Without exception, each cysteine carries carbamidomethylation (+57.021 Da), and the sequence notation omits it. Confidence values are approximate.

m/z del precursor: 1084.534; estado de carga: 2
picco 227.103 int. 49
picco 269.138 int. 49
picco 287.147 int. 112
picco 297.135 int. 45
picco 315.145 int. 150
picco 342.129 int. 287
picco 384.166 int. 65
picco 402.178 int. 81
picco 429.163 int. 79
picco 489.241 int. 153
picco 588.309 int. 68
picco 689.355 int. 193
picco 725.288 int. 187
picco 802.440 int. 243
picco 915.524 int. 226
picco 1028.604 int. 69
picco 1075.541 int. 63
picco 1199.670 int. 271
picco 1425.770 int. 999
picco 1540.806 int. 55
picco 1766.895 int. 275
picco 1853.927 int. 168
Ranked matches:
#1 QWSPEDPEGNIILTVAENR - high, 99%
Modified residues: none
Intensity explained: 97%
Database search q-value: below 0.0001
From protein: Aminotransferase class I/classII large domain-containing protein (CHLRE_06g306400v5, A0A2K3DRG3)
Position in protein: 7-25
Organism: Chlamydomonas reinhardtii
Order taken from the database: Q1-W2, P4-E5, P7-E8, G9-N10, A16-R19
Ion assignments:
* 1425.770 = y13
* 342.129 = internal PED
* 1766.895 = y16
* 1199.670 = y11
* 802.440 = y7
* 915.524 = y8
* 689.355 = y6
* 725.288 = b6-H2O
* 1853.927 = y17
* 489.241 = y4
* 315.145 = b2
* 287.147 = a2
* 402.178 = b3
* 429.163 = internal SPED
* 1028.604 = y9
* 588.309 = y5
* 384.166 = b3-H2O
* 1540.806 = y14
* 227.103 = internal PE
* 297.135 = b2-H2O

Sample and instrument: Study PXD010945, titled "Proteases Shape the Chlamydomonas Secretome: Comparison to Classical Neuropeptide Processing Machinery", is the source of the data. The sample was prepared from Chlamydomonas reinhardtii. Experimental condition: material: soluble secretome of mating gametes; extract: SDS-PAGE gel slice, tryptic digest. Enzyme used for proteolysis: trypsin. The experiment used Orbitrap Fusion as its mass spectrometer.